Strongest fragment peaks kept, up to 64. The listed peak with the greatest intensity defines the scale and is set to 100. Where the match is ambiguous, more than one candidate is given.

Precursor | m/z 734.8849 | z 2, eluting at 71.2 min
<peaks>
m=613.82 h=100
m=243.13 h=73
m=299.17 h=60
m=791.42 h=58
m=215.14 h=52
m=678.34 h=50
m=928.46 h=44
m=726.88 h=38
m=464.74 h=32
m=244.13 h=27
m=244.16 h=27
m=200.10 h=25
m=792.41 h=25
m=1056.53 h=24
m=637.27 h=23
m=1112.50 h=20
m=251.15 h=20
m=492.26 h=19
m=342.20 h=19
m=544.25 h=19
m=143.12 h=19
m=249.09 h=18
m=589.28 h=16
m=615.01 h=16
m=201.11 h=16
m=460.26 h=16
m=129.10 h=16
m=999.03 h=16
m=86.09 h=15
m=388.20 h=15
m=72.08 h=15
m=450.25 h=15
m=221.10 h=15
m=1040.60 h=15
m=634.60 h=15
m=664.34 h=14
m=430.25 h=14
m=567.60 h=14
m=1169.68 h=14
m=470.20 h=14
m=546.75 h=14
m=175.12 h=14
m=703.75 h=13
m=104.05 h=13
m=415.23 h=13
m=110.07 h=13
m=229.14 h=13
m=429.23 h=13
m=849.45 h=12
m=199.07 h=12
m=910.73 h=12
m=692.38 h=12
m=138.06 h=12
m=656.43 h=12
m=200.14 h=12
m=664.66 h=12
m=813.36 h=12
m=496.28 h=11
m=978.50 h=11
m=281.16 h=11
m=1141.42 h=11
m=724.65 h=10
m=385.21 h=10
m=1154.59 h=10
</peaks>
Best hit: LEVAQHLGESMVR
Confidence: 99%
Molecular formula: C62H105N19O20S | Explained intensity: 48% | Bonds covered: 8 of 12 | Precursor neutral mass: 1467.755 Da | Residues whose order the peaks leave open: L7-E9, S10-V12
Interpreted peaks:
72.08 imm(V)
86.09 imm(L/I)
104.05 imm(M)
110.07 imm(H)
175.12 y1
215.14 a2
243.13 b2
299.17 int VAQ
342.20 b3
388.20 y3-17
450.25 int AQHL
464.74 y8(2+)
492.26 y4
589.28 b11-18(2+)
613.82 y11(2+)
678.34 y12(2+)
791.42 y7
928.46 y8
1056.53 y9

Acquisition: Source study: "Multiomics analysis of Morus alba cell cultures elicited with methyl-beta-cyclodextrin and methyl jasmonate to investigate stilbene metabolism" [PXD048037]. Species sampled: Morus alba. Conditions of this sample: material: suspension culture cells; extract: total protein, phenol extraction, tryptic digest; time: 24 h. Digestion: trypsin. Acquired on 6550 iFunnel Q-TOF LC/MS with CID.